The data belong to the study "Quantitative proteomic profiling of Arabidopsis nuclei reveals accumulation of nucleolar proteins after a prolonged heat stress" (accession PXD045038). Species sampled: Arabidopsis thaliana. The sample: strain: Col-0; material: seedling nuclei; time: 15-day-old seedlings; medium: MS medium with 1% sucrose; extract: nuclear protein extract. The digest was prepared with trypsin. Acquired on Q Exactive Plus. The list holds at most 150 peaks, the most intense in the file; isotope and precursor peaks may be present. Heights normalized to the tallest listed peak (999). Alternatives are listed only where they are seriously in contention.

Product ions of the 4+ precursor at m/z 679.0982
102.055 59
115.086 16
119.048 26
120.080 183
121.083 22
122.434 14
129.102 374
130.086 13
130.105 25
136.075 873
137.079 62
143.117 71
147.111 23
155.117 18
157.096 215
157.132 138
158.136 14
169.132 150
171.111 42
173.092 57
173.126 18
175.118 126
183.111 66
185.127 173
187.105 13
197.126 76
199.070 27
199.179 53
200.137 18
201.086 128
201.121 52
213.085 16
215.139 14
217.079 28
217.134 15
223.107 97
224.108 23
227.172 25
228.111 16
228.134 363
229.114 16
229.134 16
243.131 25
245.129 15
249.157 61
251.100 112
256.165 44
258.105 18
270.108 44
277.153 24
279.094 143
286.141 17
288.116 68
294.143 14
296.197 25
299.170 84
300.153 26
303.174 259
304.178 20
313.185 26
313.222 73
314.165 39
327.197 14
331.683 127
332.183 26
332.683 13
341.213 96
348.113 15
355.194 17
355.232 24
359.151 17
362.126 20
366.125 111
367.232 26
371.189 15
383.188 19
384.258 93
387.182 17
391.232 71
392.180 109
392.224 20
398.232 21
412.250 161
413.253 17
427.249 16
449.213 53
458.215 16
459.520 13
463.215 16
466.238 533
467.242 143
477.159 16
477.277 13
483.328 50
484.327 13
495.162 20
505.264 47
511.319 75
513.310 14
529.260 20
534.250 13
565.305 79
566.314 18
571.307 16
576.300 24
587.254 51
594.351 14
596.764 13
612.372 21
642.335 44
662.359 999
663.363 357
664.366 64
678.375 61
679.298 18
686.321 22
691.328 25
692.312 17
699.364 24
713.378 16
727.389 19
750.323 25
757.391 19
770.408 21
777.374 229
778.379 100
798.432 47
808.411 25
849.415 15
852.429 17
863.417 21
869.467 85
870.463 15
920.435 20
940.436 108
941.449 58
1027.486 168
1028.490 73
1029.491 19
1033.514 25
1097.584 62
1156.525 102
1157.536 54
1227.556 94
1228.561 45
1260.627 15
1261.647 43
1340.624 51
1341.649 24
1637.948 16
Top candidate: GVALAVTDAALDYILAESYDPVYGAR (prob. 99%)
Modified residues: none; Chemical formula: C123H189N29O40; Mass error: -0.4 ppm; Matched intensity: 84%; Backbone bonds with an ion: 22 of 25; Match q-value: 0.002; From protein: Chaperone protein ClpB1 (CLPB1, P42730); Location: 792-817; Order not fixed by the main ion series: G1-V2, L11-D12, G24-A25
Labelled peaks: imm E 102.055 | a2 129.102 | a2+i 130.105 | imm Y 136.075 | imm Y+i 137.079 | VA-CO internal 143.117 | b2 157.096 | AL-CO internal 157.132 | AL-CO internal+i 158.136 | PV-CO internal 169.132 | VA internal 171.111 | AE-CO internal 173.092 | VT-CO internal 173.126 | y1 175.118 | VT-H2O internal 183.111 | AL internal 185.127 | PV internal 197.126 | TD-H2O internal 199.070 | IL-CO internal 199.179 | a3 200.137 | AE internal 201.086 | VT internal 201.121 | DP internal 213.085 | TD internal 217.079 | SY-CO internal 223.107 | SY-CO internal+i 224.108 | IL internal 227.172 | b3 228.134 | YI-CO internal 249.157 | SY internal 251.100 | ALA internal 256.165 | DAA internal 258.105 | TDA-H2O internal 270.108 | YI internal 277.153 | DY internal 279.094 | TDA internal 288.116 | ALD internal 300.153 | y3 303.174 | y3+i 304.178 | a4 313.222 | y6²⁺ 331.683 | y6²⁺+i 332.183 | y6²⁺+2i 332.683 | b4 341.213 | VALA internal 355.232 | TDAA internal 359.151 | SYD internal 366.125 | DAAL internal 371.189 | a5 384.258 | AVTD internal 387.182 | LDY internal 392.180 | b5 412.250 | b5+i 413.253 | ILAE internal 427.249 | y4-NH3 449.213 | ALDY internal 463.215 | y4 466.238 | y4+i 467.242 | a6 483.328 | a6+i 484.327 | LDYI internal 505.264 | b6 511.319 | y5 565.305 | y5+i 566.314 | b7-H2O 594.351 | b7 612.372 | y6 662.359 | y6+i 663.363 | y6+2i 664.366 | b8 727.389 | y7 777.374 | y7+i 778.379 | b9 798.432 | b10 869.467 | b10+i 870.463 | y8 940.436 | y9 1027.486 | y9+i 1028.490 | y9+2i 1029.491 | b12 1097.584 | y10 1156.525 | y10+i 1157.536 | y11 1227.556 | y11+i 1228.561 | b13 1260.627 | y12 1340.624